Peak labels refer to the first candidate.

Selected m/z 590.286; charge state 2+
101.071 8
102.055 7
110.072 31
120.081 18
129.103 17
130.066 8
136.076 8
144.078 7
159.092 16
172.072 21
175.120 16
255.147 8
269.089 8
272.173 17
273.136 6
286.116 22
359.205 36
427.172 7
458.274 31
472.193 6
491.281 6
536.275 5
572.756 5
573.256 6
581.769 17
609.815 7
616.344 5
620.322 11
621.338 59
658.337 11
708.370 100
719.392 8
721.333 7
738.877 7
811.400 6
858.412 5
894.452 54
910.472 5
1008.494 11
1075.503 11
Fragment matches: 136.076 immonium Y; 144.078 a(2); 159.092 immonium W; 172.072 b(2); 175.120 y(1); 255.147 y(2)-NH3; 269.089 b(3)-NH3; 272.173 y(2); 286.116 b(3); 359.205 y(3); 458.274 y(4); 472.193 b(4); 581.769 parent-NH3 2+; 621.338 y(5); 708.370 y(6); 894.452 y(7); 1008.494 y(8)
Possible identities:
1) NGNWSYVSPR (near certain, 99%)
Formula: C52H74N16O16 | Monoisotopic mass: 1178.5469 Da | Bonds covered: 8 of 9 | Organism: Nitratidesulfovibrio vulgaris | Precursor neutral mass: 1178.557 Da | Order taken from the database: N1-G2

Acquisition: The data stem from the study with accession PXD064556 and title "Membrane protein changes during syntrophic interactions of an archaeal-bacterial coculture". Species in the dataset: Nitratidesulfovibrio vulgaris str. Hildenborough and Methanococcus maripaludis S2. The sample: material: whole cells; medium: CCMA medium, anaerobic, 37 °C; time: stationary phase. Protease: trypsin. The mass spectrometer used was Orbitrap Exploris 480, with HCD as the fragmentation method.